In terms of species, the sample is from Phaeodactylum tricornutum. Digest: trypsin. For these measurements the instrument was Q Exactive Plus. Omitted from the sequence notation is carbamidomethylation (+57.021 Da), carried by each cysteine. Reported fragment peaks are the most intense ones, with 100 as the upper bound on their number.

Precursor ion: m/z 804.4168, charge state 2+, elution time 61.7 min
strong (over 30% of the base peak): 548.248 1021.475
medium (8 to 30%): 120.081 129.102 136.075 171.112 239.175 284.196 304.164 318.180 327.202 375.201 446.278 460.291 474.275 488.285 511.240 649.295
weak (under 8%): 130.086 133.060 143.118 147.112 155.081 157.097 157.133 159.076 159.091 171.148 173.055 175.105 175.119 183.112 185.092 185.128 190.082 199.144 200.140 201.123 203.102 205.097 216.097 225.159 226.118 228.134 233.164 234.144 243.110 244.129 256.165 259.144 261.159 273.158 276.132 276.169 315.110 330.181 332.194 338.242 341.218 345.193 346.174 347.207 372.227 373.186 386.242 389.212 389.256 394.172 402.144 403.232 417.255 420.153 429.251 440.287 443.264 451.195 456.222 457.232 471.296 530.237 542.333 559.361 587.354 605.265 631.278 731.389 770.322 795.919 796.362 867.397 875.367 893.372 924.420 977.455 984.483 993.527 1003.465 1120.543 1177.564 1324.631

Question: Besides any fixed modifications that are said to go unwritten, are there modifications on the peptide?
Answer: No reportable modification.

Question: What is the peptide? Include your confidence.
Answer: VAIFGVPGAFTPGCSK - 99%

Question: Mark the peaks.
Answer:
| m/z | ion |
|---|---|
| 147.112 | y(1) +K |
| 234.144 | y(2) +S |
| 394.172 | y(3) +C |
| 451.195 | y(4) +G |
| 548.248 | y(5) +P |
| 649.295 | y(6) +T |
| 796.362 | y(7) +F |
| 867.397 | y(8) +A |
| 924.420 | y(9) +G |
| 1021.475 | y(10) +P |
| 511.240 | y(10)++ |
| 1120.543 | y(11) +V |
| 1177.564 | y(12) +G |
| 1324.631 | y(13) +F |
| 171.112 | b(2) +VA |
| 284.196 | b(3) +I |
| 488.285 | b(5) +FG |
| 587.354 | b(6) +V |
| 129.102 | y(1)-H2O |
| 130.086 | y(1)-NH3 |
| 530.237 | y(5)-H2O |
| 1003.465 | y(10)-H2O |
| 143.118 | a(2) |
| 460.291 | a(5) |
| 559.361 | a(6) |
| 155.081 | int PG |
| 157.097 | int GV |
| 157.133 | int AI-CO |
| 185.128 | int AI |
| 205.097 | int FG |
| 226.118 | int PGA |
| 233.164 | int IF-CO |
| 261.159 | int IF |
| 276.132 | int GAF |
| 304.164 | int FGV |
| 315.110 | int PGC |
| 318.180 | int IFG |
| 332.194 | int AIF |
| 346.174 | int FTP |
| 373.186 | int PGAF |
| 402.144 | int PGCS |
| 120.081 | imm(F) |

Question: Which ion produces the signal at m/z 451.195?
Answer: Peak at m/z 451.195, assigned y(4): the last 4 residues (GCSK), charge 1+.